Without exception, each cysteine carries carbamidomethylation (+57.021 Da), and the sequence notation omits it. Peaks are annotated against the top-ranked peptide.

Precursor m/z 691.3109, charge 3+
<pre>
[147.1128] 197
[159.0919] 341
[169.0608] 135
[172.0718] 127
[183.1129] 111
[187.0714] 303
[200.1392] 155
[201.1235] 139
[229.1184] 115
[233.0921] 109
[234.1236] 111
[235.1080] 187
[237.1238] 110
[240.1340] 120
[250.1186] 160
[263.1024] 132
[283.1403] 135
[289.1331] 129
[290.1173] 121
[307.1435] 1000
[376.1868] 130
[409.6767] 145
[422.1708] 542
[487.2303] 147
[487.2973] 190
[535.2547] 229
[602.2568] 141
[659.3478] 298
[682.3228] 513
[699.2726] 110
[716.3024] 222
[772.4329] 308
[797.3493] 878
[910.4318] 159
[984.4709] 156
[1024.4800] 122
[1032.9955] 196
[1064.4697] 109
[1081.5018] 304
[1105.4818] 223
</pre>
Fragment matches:
147.1128 y1 +K
307.1435 y2 +C
422.1708 y3 +D
535.2547 y4 +I
682.3228 y5 +F
797.3493 y6 +D
910.4318 y7 +I
1024.4800 y8 +N
1081.5018 y9 +G
487.2303 b4
602.2568 b5 +D
716.3024 b6 +N
289.1331 y2-H2O
290.1173 y2-NH3
1064.4697 y9-NH3
283.1403 b3-H2O
699.2726 b6-NH3
172.0718 GN internal
201.1235 ID-CO internal
229.1184 ID internal
235.1080 DF-CO internal
263.1024 DF internal
376.1868 IDF internal
159.0919 W immonium
Sequence: GDKWDNFQGNIDFIDCK
Probability correct: 99%
Mass error: +0.2 ppm | Explained intensity: 69% | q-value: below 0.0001 | Precursor neutral mass: 2070.911 Da | Order taken from the database: G1-W4, F7-Q8

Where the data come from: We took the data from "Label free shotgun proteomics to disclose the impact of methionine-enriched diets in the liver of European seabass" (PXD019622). This one is from Dicentrarchus labrax. Sample conditions: material: liver; time: 85 days of feeding. The digest was prepared with trypsin. MS/MS acquired on Q Exactive.